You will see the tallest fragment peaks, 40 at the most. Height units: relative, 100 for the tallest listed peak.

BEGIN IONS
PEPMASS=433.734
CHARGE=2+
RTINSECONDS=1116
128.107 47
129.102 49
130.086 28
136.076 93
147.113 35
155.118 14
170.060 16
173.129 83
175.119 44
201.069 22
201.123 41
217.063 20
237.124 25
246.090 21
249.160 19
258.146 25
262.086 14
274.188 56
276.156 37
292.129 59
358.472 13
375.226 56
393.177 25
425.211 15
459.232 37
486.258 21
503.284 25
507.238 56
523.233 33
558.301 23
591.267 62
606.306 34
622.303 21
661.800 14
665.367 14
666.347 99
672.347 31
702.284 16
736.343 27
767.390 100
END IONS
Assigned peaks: y1 at 147.113, y2 at 276.156, y3 at 375.226, y4 at 503.284, y5 at 666.347, y6 at 767.390, b2 at 201.123, y1-H2O at 129.102, y1-NH3 at 130.086, y2-H2O at 258.146, y4-NH3 at 486.258, a2 at 173.129, int(YQ) at 292.129, int(TYQ) at 393.177, imm(Y) at 136.076
Leading candidate: VTYQVEK
Match confidence: confident
Also possible: -
Formula: C39H63N9O13; Explained intensity: 53%; Observed mass: 865.453 Da; Residues the ladder does not order: none

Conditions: For digestion, trypsin was used. Spectra were acquired by HCD fragmentation; the instrument was Q Exactive HF.